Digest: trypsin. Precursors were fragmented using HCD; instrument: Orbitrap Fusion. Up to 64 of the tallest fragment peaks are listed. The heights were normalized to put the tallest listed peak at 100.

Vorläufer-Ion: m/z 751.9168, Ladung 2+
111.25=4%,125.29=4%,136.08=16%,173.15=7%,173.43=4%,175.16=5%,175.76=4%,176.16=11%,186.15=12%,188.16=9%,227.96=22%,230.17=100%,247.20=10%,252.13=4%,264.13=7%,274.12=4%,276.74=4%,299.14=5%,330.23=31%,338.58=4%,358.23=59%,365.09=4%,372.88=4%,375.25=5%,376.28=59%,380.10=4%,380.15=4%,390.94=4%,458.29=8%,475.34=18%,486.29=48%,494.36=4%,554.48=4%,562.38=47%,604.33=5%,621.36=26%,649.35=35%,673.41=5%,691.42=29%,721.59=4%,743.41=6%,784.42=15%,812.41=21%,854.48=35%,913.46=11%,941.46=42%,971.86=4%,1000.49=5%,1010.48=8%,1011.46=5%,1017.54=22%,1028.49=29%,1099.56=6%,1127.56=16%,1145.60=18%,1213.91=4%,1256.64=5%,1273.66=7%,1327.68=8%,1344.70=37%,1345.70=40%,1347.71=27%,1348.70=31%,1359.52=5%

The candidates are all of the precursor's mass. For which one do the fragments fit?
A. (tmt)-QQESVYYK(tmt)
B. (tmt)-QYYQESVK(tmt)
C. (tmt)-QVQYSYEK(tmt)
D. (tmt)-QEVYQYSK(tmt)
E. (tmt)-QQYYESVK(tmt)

Chosen: E ((tmt)-QQYYESVK(tmt)). Ion matches (b and y): 6 for A, 10 for B, 4 for C, 4 for D and 14 for E.

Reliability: secure
Interpreted peaks: imm Y (136.08) | tag ion (230.17) | a1 (330.23) | b1 (358.23) | y1 (376.28) | internal-YES (380.15) | a2 (458.29) | y2 (475.34) | b2 (486.29) | y3 (562.38) | a3 (621.36) | b3 (649.35) | y4-18 (673.41) | y4 (691.42) | parent-17(2+) (743.41) | a4 (784.42) | b4 (812.41) | y5 (854.48) | a5 (913.46) | b5 (941.46) | a6 (1000.49) | b6-18 (1010.48) | b6-17 (1011.46) | y6 (1017.54) | b6 (1028.49) | a7 (1099.56) | b7 (1127.56) | y7 (1145.60)